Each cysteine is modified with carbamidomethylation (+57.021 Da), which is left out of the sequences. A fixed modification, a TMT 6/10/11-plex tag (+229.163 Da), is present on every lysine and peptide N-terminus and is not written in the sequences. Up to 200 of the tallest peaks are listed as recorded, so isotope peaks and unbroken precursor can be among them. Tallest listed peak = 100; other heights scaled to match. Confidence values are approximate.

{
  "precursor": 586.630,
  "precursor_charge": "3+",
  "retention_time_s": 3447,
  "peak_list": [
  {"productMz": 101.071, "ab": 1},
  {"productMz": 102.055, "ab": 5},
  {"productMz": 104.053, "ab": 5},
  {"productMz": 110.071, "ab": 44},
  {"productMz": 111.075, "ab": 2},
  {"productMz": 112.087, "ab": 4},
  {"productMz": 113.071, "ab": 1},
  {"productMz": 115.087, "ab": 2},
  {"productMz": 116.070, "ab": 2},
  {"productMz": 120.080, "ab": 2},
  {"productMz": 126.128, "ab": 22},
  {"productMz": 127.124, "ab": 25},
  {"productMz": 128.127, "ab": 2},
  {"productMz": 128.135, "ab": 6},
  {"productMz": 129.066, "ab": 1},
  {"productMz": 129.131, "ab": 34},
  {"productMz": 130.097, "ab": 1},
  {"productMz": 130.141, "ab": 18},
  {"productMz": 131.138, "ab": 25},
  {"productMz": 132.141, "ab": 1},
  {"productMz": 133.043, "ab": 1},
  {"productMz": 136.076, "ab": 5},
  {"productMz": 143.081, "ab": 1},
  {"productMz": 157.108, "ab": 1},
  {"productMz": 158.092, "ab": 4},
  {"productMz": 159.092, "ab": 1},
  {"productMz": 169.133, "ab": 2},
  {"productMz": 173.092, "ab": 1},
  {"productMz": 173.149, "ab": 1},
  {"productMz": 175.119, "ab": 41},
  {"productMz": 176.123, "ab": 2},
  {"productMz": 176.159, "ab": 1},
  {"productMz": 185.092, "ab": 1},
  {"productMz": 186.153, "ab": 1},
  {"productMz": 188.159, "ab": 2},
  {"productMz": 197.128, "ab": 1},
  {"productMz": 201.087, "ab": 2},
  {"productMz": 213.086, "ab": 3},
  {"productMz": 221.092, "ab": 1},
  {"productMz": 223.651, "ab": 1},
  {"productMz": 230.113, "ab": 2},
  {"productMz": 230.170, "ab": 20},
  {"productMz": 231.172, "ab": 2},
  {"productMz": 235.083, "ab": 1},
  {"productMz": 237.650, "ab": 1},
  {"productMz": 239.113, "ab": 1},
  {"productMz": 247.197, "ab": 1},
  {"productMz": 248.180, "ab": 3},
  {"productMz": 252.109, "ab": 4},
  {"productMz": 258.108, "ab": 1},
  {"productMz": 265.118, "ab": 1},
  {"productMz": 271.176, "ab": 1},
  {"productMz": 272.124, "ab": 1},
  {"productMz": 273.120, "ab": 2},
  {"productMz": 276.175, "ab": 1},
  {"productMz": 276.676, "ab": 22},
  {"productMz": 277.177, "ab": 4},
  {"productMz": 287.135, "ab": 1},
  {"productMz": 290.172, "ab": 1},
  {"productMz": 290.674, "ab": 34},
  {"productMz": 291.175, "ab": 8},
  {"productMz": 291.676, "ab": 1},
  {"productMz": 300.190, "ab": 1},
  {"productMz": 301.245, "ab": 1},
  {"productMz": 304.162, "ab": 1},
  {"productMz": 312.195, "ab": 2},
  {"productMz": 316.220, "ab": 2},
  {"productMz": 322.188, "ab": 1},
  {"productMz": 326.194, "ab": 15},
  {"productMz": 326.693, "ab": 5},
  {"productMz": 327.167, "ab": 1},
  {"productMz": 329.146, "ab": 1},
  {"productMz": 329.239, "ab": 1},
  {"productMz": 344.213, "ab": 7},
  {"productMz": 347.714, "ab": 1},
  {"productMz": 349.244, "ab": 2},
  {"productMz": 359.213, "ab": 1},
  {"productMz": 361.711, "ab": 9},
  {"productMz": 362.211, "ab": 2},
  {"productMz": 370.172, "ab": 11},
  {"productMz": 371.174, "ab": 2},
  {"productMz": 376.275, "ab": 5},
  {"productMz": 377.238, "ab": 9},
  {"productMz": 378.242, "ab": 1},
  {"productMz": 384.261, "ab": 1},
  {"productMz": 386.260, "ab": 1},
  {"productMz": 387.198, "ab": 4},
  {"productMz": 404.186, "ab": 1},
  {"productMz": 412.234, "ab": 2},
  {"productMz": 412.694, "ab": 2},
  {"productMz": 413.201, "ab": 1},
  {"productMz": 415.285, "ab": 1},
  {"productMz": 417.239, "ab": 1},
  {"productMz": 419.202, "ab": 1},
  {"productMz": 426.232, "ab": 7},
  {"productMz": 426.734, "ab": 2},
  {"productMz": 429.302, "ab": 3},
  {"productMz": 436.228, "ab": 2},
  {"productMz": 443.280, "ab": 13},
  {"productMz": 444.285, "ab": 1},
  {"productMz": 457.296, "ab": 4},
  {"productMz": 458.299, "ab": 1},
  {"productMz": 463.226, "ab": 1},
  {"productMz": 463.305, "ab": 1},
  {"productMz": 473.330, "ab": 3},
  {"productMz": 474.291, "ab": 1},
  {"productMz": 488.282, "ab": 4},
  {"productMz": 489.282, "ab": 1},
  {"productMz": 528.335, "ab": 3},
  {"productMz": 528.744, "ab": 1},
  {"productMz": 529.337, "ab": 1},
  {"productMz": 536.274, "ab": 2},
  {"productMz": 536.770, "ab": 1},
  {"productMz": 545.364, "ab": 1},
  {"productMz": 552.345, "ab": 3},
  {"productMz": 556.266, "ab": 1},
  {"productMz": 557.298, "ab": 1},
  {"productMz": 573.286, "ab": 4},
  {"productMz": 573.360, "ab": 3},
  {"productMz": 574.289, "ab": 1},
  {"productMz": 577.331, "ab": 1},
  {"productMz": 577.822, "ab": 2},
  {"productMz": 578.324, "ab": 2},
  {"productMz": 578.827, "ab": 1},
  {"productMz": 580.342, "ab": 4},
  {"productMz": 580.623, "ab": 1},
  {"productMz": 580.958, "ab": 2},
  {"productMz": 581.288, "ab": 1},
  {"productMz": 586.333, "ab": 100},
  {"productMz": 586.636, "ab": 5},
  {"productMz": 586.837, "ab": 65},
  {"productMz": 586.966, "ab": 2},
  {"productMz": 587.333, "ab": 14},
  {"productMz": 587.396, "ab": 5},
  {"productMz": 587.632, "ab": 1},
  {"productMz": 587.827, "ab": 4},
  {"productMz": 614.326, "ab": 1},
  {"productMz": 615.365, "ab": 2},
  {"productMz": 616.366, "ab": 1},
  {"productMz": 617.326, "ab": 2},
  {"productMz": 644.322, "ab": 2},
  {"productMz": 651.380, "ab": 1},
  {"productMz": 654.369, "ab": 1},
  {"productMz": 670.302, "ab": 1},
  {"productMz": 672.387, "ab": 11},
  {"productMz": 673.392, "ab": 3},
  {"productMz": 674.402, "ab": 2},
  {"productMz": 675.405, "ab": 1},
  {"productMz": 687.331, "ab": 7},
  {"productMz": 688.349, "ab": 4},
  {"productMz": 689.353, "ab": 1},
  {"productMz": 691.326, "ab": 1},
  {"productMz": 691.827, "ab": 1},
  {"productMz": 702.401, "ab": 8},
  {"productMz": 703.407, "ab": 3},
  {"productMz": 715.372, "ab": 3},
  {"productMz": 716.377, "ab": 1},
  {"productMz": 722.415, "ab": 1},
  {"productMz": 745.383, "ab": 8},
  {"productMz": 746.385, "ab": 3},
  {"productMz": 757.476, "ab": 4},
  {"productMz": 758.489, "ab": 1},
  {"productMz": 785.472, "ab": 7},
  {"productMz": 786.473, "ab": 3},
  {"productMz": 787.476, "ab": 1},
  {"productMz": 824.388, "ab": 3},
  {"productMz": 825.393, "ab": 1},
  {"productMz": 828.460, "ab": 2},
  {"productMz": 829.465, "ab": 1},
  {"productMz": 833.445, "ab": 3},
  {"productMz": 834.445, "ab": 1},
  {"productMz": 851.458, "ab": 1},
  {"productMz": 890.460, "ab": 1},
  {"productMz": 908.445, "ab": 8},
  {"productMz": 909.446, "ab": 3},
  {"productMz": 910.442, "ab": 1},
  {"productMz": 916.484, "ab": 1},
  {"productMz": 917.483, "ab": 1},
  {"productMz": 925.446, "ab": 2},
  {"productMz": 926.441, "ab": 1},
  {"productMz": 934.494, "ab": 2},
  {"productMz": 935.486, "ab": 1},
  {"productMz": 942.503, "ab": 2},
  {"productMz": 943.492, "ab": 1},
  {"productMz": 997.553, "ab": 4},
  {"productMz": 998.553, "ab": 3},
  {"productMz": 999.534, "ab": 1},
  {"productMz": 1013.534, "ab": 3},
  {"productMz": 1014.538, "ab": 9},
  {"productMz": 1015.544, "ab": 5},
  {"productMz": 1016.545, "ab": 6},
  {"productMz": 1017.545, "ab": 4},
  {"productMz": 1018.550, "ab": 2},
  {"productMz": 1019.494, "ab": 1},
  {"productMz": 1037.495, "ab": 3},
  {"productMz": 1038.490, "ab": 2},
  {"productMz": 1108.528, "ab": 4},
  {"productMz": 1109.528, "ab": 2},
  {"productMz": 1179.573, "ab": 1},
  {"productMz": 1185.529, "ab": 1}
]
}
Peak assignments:
110.071  immonium H
175.119  y1
129.131  reporter ion
131.138  reporter ion
127.124  reporter ion
126.128  reporter ion
230.170  whole tag
130.141  reporter ion
377.238  b1
702.401  b4
687.331  y5
128.135  reporter ion
102.055  immonium E
104.053  immonium M
573.286  y4
158.092  y1-17
112.087  immonium R-17
573.360  b3
833.445  b5
824.388  y6
703.407  b4 13C
120.080  immonium F
436.228  y3
176.123  y1 13C
111.075  immonium H 13C
412.694  y6(2+)
349.244  a1
674.402  a4
934.494  b6
231.172  whole tag 13C
536.274  b7(2+)
580.958  parent-17(3+)
925.446  y7
128.127  reporter ion
916.484  b6-18
378.242  b1 13C
670.302  y5-17
463.226  y7(2+)
825.393  y6 13C
834.445  b5 13C
581.288  parent-17(3+) 13C
474.291  b2
574.289  y4 13C
322.188  y2
691.827  y11(2+) 13C
132.141  reporter ion 13C
556.266  y4-17
580.623  parent-18(3+)
1185.529  y9
917.483  b6-18 13C
545.364  a3
691.326  y11(2+)
404.186  y6-17(2+)
528.744  y8(2+)
419.202  y3-17
157.108  y1-18
675.405  a4 13C
Peptide call: FPVEMTHNHNFR, high, 99%
PTMs: only the fixed ones
Calculated mass: 1756.8670 Da
Matched intensity: 37%
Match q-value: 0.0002
Protein: Serpin family D member 1 (SERPIND1, F6R4P6)
Organism: Bos taurus
Precursor neutral mass: 1756.868 Da
Residues the ladder does not order: none
Probable co-eluting peptide: VGGHAAEYGAEALER (3+), giving y2 304.162, b2 386.260, b3 443.280, y4 488.282, b4 580.342, y5 617.326, b5 651.380, b6 722.415, y7 745.383, b7 851.458, y8 908.445, y9 1037.495, y10 1108.528

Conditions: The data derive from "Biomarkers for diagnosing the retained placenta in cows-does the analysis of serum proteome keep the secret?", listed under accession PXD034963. Species of origin: Bos taurus. The sample: material: serum; time: 12-24 h after calving; mixed groups: retained placenta and physiologic puerperium samples plus pooled internal standard. Protease used: trypsin. For these measurements the instrument was Q Exactive.